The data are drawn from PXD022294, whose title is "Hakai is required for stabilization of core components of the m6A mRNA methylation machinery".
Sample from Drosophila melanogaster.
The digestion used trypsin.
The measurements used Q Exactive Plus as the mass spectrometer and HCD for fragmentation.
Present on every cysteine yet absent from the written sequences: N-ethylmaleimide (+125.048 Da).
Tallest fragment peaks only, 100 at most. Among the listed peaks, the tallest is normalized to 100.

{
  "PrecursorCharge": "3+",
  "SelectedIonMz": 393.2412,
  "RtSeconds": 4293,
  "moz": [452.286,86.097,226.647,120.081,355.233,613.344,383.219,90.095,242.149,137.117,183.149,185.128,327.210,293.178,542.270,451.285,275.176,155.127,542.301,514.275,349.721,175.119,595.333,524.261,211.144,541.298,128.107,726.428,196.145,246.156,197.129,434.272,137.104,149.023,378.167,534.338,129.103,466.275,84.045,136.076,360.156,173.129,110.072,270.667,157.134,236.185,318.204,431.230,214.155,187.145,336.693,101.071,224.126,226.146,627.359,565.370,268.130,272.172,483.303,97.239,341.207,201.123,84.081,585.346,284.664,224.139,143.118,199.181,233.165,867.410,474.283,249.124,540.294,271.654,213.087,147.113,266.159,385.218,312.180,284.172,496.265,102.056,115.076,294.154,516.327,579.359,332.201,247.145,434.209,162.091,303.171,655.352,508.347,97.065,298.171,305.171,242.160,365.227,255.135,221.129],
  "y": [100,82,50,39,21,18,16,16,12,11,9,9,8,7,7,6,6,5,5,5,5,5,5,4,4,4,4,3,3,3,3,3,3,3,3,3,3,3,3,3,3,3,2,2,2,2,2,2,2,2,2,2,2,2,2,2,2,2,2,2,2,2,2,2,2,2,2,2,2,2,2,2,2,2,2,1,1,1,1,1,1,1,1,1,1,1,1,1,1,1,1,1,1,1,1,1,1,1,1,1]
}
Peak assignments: 185.128 y_1 +R(+10.01) | 242.149 y_2 +G | 355.233 y_3 +I | 452.286 y_4 +P | 226.647 y_4 2+ | 565.370 y_5 +L | 236.185 b_2 +VK(+8.01) | 365.227 b_3 +E | 466.275 b_4 +T | 613.344 b_5 +F | 726.428 b_6 +L | 224.139 y_2-H2O | 434.272 y_4-H2O | 595.333 b_5-H2O | 298.171 b_5-H2O 2+ | 585.346 a_5 | 183.149 int. LP-CO | 211.144 int. LP | 221.129 int. TF-CO | 249.124 int. TF | 266.159 int. K(+8.01)E | 360.156 int. ETF-H2O | 378.167 int. ETF | 514.275 int. K(+8.01)ETF | 84.045 imm E-H2O | 86.097 imm L/I | 102.056 imm E | 120.081 imm F
Best hit: VK(+8.01)ETFLPIGR(+10.01) (0.99)
Calculated monoisotopic mass: 1176.6986 Da
Explained intensity: 64%
Bonds covered: 8 of 9
Protein's organism: Drosophila melanogaster
Neutral mass: 1176.702 Da
Order taken from the database: V1-K2